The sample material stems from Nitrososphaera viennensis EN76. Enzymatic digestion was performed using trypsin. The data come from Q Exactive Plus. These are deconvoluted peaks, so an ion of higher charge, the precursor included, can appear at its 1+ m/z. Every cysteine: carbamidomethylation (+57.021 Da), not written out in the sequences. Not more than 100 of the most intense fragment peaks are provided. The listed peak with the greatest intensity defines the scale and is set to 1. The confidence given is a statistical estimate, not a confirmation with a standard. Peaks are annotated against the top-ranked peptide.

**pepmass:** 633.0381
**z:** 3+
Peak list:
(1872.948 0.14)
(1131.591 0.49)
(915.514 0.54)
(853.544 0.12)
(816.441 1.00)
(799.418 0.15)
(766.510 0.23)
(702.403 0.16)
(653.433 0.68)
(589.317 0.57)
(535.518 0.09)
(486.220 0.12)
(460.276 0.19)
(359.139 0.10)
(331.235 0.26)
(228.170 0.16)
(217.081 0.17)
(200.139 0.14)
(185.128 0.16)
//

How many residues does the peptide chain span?
Length: 18 residues.

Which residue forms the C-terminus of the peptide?
Lysine, K.

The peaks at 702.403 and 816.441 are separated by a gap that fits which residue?
Between the peaks lies a gap of 114.038, matching asparagine (N), for which the residue mass is 114.043.

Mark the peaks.
y7 816.441
b7 653.433
y5 589.317
y8 915.514
y10 1131.591
y3 331.235
b8 766.510
y4 460.276
internal SE 217.081
internal AL 185.128
y6 702.403
b2 228.170
y7-NH3 799.418
internal KA 200.139
b9 853.544
internal NIEE 486.220

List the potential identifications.
VKALVAALSEVNIEEALK, 0.99

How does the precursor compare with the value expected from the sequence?
Calc. m/z 633.0383, error -0.4 ppm.